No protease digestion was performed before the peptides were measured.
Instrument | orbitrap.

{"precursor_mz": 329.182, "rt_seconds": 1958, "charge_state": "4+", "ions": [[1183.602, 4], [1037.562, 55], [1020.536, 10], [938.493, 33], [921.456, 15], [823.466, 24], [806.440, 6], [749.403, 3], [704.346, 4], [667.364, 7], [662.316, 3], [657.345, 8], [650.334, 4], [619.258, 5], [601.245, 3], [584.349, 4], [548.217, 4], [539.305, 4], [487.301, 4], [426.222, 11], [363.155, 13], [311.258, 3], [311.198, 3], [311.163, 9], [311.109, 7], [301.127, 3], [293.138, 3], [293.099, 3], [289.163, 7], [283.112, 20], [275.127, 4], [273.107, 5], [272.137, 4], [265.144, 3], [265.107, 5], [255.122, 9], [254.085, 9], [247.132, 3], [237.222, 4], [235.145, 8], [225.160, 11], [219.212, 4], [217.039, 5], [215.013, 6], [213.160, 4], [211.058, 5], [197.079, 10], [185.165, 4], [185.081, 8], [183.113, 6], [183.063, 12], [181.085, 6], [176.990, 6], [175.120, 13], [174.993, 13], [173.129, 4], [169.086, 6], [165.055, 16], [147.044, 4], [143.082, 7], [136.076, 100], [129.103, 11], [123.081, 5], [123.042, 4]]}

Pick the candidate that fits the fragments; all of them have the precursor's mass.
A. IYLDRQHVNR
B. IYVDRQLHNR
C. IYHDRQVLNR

B
Matched ions (b and y): 3 for A, 8 for B and 3 for C.

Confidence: 0.99
Fragment annotation:
Y immonium: 136.076
y1: 175.120
y2-NH3: 272.137
y2: 289.163
y3: 426.222
y4: 539.305
y5-NH3: 650.334
y5: 667.364
y6-NH3: 806.440
y6: 823.466
y7: 938.493
y8-NH3: 1020.536
y8: 1037.562
y9-NH3: 1183.602